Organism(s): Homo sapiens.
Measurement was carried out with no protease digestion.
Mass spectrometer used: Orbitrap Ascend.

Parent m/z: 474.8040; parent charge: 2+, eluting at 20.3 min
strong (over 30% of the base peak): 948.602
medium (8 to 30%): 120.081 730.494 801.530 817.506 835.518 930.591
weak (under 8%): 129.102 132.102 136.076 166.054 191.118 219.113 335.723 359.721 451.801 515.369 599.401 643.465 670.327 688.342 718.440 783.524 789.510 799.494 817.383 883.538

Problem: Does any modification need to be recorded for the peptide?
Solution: No, none.

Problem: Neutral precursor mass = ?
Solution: A neutral mass of 947.593 Da follows from (m/z − 1.00728) × 2.

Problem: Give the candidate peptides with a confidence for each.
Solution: FASKRKVL
Confidence in the match: 0.99

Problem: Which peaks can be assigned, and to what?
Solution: y1 132.102, y4 515.369, y5 643.465, y6 730.494, y7 801.530, b2 219.113, b6 718.440, b6^2+ 359.721, b7 817.506, y7-H2O 783.524, b7-H2O 799.494, a2 191.118, a7 789.510, p 948.602, imm. F 120.081

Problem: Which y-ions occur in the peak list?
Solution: y1, y4, y5, y6 and y7.

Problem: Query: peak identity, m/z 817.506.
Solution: m/z 817.506 is b7: the first 7 residues (FASKRKV), charge 1+.

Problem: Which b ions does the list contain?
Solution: b2, b6 and b7.

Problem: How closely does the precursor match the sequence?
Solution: Computed m/z 474.8031, giving +1.9 ppm error.